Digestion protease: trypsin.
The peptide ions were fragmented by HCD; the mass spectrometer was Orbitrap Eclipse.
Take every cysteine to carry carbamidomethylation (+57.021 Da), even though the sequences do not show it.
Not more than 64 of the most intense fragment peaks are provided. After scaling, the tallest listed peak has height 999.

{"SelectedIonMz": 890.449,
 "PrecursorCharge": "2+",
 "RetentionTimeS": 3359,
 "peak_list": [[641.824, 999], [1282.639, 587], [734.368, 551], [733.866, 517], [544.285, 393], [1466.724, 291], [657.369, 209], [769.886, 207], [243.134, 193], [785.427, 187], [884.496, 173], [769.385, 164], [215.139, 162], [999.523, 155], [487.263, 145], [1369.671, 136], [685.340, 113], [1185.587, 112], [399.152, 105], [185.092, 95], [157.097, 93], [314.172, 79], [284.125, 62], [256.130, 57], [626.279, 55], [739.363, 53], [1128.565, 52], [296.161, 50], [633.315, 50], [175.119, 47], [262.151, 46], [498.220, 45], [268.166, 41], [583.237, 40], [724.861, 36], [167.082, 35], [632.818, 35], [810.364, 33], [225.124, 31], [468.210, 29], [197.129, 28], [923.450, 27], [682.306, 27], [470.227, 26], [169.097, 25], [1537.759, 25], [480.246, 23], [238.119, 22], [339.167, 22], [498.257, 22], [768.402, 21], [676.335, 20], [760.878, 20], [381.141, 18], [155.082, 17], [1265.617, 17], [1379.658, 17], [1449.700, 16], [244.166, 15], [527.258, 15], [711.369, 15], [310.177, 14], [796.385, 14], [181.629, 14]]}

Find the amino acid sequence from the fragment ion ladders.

With a charge of 2+, the precursor at m/z 890.449 amounts to 1778.883 Da as a neutral molecule.

y series, C-terminal end first, starting from the mass of water plus a proton (19.018):
y1 175.119: +156.101 = R
y2 262.151: +87.032 = S
y4 487.263: +225.112 = maybe P + Q; order not shown
y5 544.285: +57.022 = G
y6 657.369: +113.084 = L/I
y7 785.427: +128.058 = Q
y8 884.496: +99.069 = V
y9 999.523: +115.027 = D
y10 1128.565: +129.042 = E
y11 1185.587: +57.022 = G
y12 1282.639: +97.052 = P
y13 1369.671: +87.032 = S
y14 1466.724: +97.053 = P
y15 1537.759: +71.035 = A
Interval from the last y ion to the full peptide (MH+): 242.13 = maybe E + L/I, or K + N; order not shown

b-ion series, N-terminus onward, starting at 1.007 (a proton):
b2 243.134: +242.127 = maybe E + L/I, or K + N; order not shown
b3 314.172: +71.038 = A
b5 498.257: +184.085 = maybe P + S; order not shown

Result: {242.127}APSPGEDVQLG{225.112}SR, incomplete where a mass is shown. Mass does not tell L from I, so L stands for either.

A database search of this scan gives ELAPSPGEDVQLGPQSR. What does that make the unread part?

Gap 242.127 -> EL (242.127)
Gap 225.112 -> PQ (225.111)
Its calculated mass is 1778.880 Da, and the precursor gives 1778.883.

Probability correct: 99%
Fragment ions: 155.082 = PG internal | 157.097 = PS-CO internal | 167.082 = PS-H2O internal | 169.097 = AP internal | 175.119 = y1+ | 185.092 = PS internal | 215.139 = a2+ | 225.124 = b2-H2O+ | 238.119 = APS-H2O internal | 243.134 = b2+ | 256.130 = APS internal | 262.151 = y2+ | 268.166 = LGP internal | 284.125 = PGE internal | 296.161 = b3-H2O+ | 314.172 = b3+ | 339.167 = PSPG internal | 399.152 = PGED internal | 468.210 = PSPGE internal | 480.246 = b5-H2O+ | 487.263 = y4+ | 498.220 = PGEDV internal | 498.257 = b5+ | 527.258 = y5-NH3+ | 544.285 = y5+ | 583.237 = PSPGED internal | 626.279 = PGEDVQ internal | 632.818 = y12-H2O++ | 633.315 = y12-NH3++ | 641.824 = y12++ | 657.369 = y6+ | 676.335 = y13-H2O++ | 685.340 = y13++ | 724.861 = y14-H2O++ | 733.866 = y14++ | 734.368 = y14++ 13C | 760.878 = y15-NH3++ | 768.402 = y7-NH3+ | 769.385 = y15++ | 769.886 = y15++ 13C | 785.427 = y7+ | 884.496 = y8+ | 999.523 = y9+ | 1128.565 = y10+ | 1185.587 = y11+ | 1265.617 = y12-NH3+ | 1282.639 = y12+ | 1369.671 = y13+ | 1449.700 = y14-NH3+ | 1466.724 = y14+ | 1537.759 = y15+